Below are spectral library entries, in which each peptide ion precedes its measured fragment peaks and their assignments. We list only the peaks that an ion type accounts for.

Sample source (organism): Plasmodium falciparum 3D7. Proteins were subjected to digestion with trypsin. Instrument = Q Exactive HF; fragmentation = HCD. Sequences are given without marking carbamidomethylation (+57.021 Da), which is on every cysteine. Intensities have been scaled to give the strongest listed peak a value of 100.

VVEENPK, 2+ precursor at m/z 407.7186
70.066	5	immonium P
72.081	100	immonium V
84.081	18	immonium K-NH3
101.108	2	immonium K
129.103	15	y1-H2O
130.086	7	y1-NH3
147.113	17	y1
171.149	44	a2
199.144	6	b2
201.124	2	internal-VE-CO
226.155	6	y2-H2O
229.118	3	internal-VE
241.082	2	internal-EE-H2O
244.166	33	y2
259.092	3	internal-EE
341.181	4	y3-NH3
358.206	6	y3
487.250	4	y4
598.279	5	y5-H2O
616.294	18	y5
715.364	10	y6
Assignment confidence: 0.99

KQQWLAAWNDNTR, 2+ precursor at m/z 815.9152
159.092	22	immonium W
175.119	26	y1
239.149	22	b2-H2O
240.133	21	b2-NH3
257.124	15	internal-QQ
257.160	19	b2
367.210	10	b3-H2O
385.216	9	b3
390.211	39	y3
505.236	10	y4
619.278	12	y5
805.361	32	y6
876.398	54	y7
947.436	100	y8
1060.515	62	y9
1246.595	57	y10
1356.635	9	y11-H2O
1357.621	25	y11-NH3
1374.646	48	y11
1502.688	16	y12
Assignment confidence: 0.90

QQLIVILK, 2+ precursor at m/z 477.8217
72.082	9	immonium V
84.045	16	immonium Q-NH3
84.081	14	immonium K-NH3
86.097	100	immonium L/I
101.072	8	a1
129.103	21	y1-H2O
130.087	17	y1-NH3
147.113	33	y1
185.165	5	internal-IV-CO
199.181	9	internal-LI-CO
213.160	14	internal-IV
227.176	9	internal-LI
239.115	8	b2-H2O
240.098	19	b2-NH3
242.187	4	y2-H2O
257.124	3	b2
260.197	27	y2
326.244	16	internal-LIV
352.198	7	b3-H2O
353.182	13	b3-NH3
373.282	12	y3
439.329	4	internal-LIVI
465.282	12	b4-H2O
466.269	5	b4-NH3
468.817	6	precursor-H2O^2
472.350	17	y4
564.351	21	b5-H2O
585.434	7	y5
677.436	9	b6-H2O
698.520	6	y6
Assignment confidence: 0.99

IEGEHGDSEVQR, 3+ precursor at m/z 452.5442
101.072	6	immonium Q
102.055	16	immonium E
110.072	100	immonium H
112.088	5	immonium R-NH3
158.093	5	y1-NH3
159.076	5	internal-EG-CO
169.061	4	internal-EG-H2O
175.119	33	y1
187.071	5	internal-EG
195.089	8	internal-HG
215.139	26	a2
243.133	7	b2
249.098	6	internal-EH-H2O
267.109	8	internal-EH
286.150	9	y2-NH3
303.177	11	y2
306.119	11	internal-GEH-H2O
310.113	5	internal-HGD
324.129	10	internal-GEH
381.152	3	internal-GEHG
402.246	20	y3
455.212	5	y8-H2O^2
464.218	71	y8^2
519.734	5	y9-H2O^2
531.290	6	y4
557.248	17	y10^2
612.766	34	y11-H2O^2
618.321	43	y5
621.770	13	y11^2
733.348	23	y6
772.356	4	y7-H2O
773.345	4	y7-NH3
790.369	96	y7
927.429	13	y8
Assignment confidence: 0.99